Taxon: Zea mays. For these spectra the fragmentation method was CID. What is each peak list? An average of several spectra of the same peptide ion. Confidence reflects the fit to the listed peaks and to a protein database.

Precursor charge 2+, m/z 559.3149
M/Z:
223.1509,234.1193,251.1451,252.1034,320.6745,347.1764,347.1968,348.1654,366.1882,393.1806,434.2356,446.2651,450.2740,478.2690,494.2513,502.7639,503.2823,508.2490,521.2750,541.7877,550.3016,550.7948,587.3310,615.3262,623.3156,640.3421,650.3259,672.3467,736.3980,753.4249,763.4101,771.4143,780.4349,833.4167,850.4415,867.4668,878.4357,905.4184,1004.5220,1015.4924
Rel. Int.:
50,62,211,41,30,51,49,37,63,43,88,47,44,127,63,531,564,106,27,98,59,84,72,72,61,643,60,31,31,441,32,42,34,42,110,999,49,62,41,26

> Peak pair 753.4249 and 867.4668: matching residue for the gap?
The residue matching the gap of 114.0419 is asparagine (N), residue mass 114.0429.

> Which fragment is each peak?
ion	m/z
y3	347.1968
y4	446.2651
y5	503.2823
y6	640.3421
y6 2+	320.6745
y7	753.4249
y8	867.4668
y8 2+	434.2356
y9	1004.5220
y9 2+	502.7639
b2	251.1451
b4	478.2690
b5	615.3262
b6	672.3467
b7	771.4143
y6-NH3	623.3156
y7-NH3	736.3980
y8-NH3	850.4415
y9-NH3 2+	494.2513
b3-H2O	347.1764
a2	223.1509
a4	450.2740
a5	587.3310
p-H2O 2+	550.3016
p-NH3 2+	550.7948
int. HN	252.1034

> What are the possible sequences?
LHNLHGVATR, 99%